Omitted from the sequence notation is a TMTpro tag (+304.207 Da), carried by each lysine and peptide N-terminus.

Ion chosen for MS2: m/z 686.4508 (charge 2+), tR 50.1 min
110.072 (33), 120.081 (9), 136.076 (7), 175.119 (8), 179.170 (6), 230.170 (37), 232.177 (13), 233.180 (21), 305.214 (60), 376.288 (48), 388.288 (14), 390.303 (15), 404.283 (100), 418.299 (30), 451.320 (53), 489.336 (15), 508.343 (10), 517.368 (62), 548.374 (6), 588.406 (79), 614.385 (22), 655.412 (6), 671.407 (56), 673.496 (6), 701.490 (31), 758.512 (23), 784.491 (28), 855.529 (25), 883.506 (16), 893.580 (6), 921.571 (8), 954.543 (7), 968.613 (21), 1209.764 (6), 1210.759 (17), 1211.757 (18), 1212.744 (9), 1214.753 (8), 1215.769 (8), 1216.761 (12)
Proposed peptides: {"VLALGYK": "99%"}
Modified residues: only the fixed ones
Monoisotopic mass: 1370.8783 Da
Precursor mass error: +6.4 ppm
Observed mass: 1370.887 Da
Order taken from the database: none
Peak labels: 136.076 [imm. Y], 305.214 [cleaved tag], 376.288 [a1], 404.283 [b1], 451.320 [y1], 517.368 [b2], 588.406 [b3], 614.385 [y2], 671.407 [y3], 673.496 [a4], 701.490 [b4], 758.512 [b5], 784.491 [y4], 855.529 [y5], 893.580 [a6], 921.571 [b6], 968.613 [y6]

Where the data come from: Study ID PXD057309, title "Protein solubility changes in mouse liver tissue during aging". Derived from Mus musculus. Sample details: run type: fraction series; material: liver; fraction: 15. Protease for the digest: trypsin. Fragment spectra were generated by HCD and measured on Orbitrap Exploris 480.